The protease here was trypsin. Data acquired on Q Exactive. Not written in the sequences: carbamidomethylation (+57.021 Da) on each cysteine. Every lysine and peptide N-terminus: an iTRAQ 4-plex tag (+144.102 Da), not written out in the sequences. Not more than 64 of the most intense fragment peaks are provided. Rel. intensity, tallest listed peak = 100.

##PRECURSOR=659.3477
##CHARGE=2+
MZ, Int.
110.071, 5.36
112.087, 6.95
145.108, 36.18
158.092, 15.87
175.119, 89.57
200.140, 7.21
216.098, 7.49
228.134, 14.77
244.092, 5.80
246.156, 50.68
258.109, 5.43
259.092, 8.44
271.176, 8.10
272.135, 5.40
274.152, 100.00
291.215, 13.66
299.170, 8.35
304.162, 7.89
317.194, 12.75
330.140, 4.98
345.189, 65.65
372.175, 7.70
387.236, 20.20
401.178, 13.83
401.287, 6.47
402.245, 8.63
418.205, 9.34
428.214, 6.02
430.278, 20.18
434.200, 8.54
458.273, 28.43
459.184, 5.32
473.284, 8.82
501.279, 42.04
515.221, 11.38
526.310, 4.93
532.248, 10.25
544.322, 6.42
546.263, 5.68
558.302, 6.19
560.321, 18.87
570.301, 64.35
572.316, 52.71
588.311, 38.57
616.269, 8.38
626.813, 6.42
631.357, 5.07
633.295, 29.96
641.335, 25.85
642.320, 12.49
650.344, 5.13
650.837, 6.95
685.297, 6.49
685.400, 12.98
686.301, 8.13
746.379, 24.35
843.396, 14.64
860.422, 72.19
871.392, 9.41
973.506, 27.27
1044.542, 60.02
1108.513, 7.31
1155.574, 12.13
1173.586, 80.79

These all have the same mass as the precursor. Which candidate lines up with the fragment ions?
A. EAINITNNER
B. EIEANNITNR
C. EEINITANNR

A.

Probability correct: 0.99
What each peak is: b1 274.152 | y1 175.119 | y7 860.422 | b2 345.189 | y9 1044.542 | b4 572.316 | a1 246.156 | whole tag 145.108 | y5 633.295 | b3 458.273 | y8 973.506 | y6 746.379 | a3 430.278 | y1-NH3 158.092 | IN internal 228.134 | y7-NH3 843.396 | y3-NH3 401.178 | b5 685.400 | a2 317.194 | y4-NH3 515.221 | y4 532.248 | y3 418.205 | y5-NH3 616.269 | AIN internal 299.170 | y2 304.162 | TN internal 216.098 | IN-CO internal 200.140 | immonium R-NH3 112.087 | p-NH3++ 650.837 | a4 544.322 | NE internal 244.092 | TNNE internal 459.184 | p-H2O++ 650.344 | TNN internal 330.140